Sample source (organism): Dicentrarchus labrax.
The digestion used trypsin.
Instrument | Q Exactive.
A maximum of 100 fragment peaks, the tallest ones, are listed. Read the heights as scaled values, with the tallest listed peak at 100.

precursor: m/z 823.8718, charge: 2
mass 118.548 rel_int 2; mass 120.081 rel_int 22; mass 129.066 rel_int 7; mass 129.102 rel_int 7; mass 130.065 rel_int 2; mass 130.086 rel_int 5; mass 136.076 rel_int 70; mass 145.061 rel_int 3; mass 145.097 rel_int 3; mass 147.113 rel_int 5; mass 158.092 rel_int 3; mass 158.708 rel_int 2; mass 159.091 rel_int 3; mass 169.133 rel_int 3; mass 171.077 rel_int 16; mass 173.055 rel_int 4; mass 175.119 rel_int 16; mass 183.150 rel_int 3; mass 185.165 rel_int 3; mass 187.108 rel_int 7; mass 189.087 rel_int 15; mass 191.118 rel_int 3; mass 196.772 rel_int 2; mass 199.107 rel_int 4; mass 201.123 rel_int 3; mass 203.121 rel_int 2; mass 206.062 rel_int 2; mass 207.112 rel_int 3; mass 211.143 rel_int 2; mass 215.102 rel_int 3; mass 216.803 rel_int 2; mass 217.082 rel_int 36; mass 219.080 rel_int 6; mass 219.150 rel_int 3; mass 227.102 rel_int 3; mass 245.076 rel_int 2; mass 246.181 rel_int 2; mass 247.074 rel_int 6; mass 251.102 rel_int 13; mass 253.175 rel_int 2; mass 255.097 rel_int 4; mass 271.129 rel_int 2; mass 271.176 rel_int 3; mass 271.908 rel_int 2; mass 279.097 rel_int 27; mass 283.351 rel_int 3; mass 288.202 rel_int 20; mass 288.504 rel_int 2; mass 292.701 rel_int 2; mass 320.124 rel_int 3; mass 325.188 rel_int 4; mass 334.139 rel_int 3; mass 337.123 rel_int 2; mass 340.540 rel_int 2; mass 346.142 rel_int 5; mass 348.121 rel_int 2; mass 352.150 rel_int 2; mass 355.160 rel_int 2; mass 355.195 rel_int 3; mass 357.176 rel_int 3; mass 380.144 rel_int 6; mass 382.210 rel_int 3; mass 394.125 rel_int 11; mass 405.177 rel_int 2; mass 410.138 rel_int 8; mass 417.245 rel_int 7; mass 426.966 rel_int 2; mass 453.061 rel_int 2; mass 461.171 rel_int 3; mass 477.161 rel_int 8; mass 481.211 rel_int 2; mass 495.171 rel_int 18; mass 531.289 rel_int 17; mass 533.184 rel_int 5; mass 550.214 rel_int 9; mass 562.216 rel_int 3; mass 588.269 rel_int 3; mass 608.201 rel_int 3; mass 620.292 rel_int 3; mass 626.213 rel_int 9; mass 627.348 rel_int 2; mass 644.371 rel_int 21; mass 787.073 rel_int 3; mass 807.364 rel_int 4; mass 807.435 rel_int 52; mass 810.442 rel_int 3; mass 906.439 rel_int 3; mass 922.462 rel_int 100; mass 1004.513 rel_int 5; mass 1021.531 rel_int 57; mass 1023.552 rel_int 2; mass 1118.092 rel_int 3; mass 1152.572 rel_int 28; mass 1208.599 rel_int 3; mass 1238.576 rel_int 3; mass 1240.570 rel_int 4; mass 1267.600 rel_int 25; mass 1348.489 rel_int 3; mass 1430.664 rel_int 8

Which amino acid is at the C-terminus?
Arginine, written R.

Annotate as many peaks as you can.
175.119 is y1 +R, 288.202 is y2 +L, 417.245 is y3 +E, 531.289 is y4 +N, 644.371 is y5 +L, 807.435 is y6 +Y, 922.462 is y7 +D, 1021.531 is y8 +V, 1152.572 is y9 +M, 1267.600 is y10 +D, 1430.664 is y11 +Y, 217.082 is b2 +TD, 380.144 is b3 +Y, 495.171 is b4 +D, 626.213 is b5 +M, 158.092 is y1-NH3, 271.176 is y2-NH3, 627.348 is y5-NH3, 1004.513 is y8-NH3, 477.161 is b4-H2O, 608.201 is b5-H2O, 189.087 is a2, 352.150 is a3, 187.108 is internal VD-CO, 215.102 is internal VD, 219.080 is internal DM-CO, 247.074 is internal DM, 251.102 is internal DY-CO, 279.097 is internal DY, 346.142 is internal DMV, 357.176 is internal LNE, 394.125 is internal DYD, 410.138 is internal YDM, 461.171 is internal DMVD, 136.076 is immonium Y

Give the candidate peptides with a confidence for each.
TDYDMVDYLNELR - almost certain

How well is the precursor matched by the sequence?
Error in ppm: -0.2 (calculated m/z 823.8720).

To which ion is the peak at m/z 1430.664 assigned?
The peak at m/z 1430.664 is y11: the last 11 residues (YDMVDYLNELR), charge 1+.

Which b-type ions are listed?
b2, b3, b4 and b5.